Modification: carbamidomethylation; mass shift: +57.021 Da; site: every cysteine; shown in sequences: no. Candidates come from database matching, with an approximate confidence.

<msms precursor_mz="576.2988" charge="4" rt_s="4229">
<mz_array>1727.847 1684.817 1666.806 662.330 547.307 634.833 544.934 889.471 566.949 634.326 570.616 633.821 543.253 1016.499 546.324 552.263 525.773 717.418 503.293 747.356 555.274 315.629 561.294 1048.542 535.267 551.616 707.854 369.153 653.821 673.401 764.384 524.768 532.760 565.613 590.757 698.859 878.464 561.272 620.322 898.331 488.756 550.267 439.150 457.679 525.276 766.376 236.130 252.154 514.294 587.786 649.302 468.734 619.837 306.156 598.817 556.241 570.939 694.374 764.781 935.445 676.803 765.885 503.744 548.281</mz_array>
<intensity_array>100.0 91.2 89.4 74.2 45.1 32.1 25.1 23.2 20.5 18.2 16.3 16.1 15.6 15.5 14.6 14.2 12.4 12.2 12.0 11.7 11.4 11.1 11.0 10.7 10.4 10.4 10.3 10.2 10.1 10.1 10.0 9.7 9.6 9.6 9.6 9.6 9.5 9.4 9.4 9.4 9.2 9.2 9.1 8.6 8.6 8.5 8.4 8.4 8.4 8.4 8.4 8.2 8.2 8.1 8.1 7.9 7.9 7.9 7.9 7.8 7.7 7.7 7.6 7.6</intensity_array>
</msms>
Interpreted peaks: 547.307 [y(5)] | 662.330 [y(6) +D] | 889.471 [y(8) +NL] | 935.445 [b(8)] | 1048.542 [b(9) +L] | 524.768 [b(9)++] | 633.821 [b(11)++ +FA] | 764.384 [b(13)++ +FN] | 698.859 [b(12)-NH3++] | 634.326 [b(11)++ isotope]
Proposed peptide: IHSPNKEELFAFNLDSDVVK, probability 90%
Precursor mass error: +0.9 ppm
Matched intensity: 21%
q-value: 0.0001
Protein's organism: Flavobacterium johnsoniae
Neutral mass: 2301.166 Da

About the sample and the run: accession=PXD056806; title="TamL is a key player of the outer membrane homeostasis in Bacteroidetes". Species: Flavobacterium johnsoniae. The sample: medium: CYE medium. The proteins were cleaved with trypsin. Recorded on timsTOF Pro.